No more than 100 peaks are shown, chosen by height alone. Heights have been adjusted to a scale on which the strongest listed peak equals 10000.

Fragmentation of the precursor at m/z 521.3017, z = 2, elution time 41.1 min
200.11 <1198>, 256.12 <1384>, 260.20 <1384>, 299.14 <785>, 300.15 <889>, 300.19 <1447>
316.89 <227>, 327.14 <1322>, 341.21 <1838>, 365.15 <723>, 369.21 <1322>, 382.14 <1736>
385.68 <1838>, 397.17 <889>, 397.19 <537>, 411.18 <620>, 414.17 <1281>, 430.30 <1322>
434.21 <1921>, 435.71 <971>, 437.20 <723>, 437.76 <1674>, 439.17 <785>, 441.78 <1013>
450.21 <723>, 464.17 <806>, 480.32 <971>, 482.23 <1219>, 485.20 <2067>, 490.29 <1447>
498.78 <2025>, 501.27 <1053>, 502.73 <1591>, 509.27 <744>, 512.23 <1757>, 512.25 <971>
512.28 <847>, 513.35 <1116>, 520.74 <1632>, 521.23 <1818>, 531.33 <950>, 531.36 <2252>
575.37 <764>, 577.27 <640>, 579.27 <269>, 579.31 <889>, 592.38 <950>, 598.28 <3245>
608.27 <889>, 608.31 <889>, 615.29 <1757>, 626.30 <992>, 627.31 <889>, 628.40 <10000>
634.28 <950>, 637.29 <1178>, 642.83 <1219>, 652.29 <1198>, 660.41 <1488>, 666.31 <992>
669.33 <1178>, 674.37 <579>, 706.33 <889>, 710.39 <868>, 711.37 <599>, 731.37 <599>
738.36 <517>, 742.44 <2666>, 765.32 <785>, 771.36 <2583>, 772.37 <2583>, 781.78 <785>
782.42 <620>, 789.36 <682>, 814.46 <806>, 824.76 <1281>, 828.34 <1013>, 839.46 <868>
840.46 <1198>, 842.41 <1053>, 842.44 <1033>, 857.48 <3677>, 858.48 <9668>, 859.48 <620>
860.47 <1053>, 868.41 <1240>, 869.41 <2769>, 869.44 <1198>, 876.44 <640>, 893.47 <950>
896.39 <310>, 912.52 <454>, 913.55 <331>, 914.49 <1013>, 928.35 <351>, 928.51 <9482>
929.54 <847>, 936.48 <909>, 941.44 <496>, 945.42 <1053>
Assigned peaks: y(2)+ 260.20 | y(4)+ 430.30 | y(5)+ 531.36 | y(6)+ 628.40 | y(7)+ 742.44 | y(8)+ 857.48 | y(9)+ 928.51 | b(3)+ 300.15 | b(7)+ 669.33 | b(8)+ 782.42 | y(5)-H2O+ 513.35 | y(8)-H2O+ 839.46 | y(8)-NH3+ 840.46 | b(4)-NH3+ 397.17 | b(7)-NH3+ 652.29 | int PTGI 369.21
Candidate: LADNPTGIIK 0.99
Modified residues: none; Chemical formula: C46H80N12O15; Calculated monoisotopic mass: 1040.5866 Da; Precursor mass error: +2.1 ppm; Share of listed intensity explained: 28%; Backbone bonds with an ion: 8 of 9; Protein: Protein involved in gliding motility SprA (SAMN05444388_101261, A0A1M5G5I4); Neutral mass: 1040.589 Da; Order not shown by the fragments: I9-K10

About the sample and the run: The sample comes from Flavobacterium johnsoniae. Recorded for this sample: medium: CYE medium. The peptides come from proteins digested with trypsin. The mass spectrometer used for acquisition was timsTOF Pro.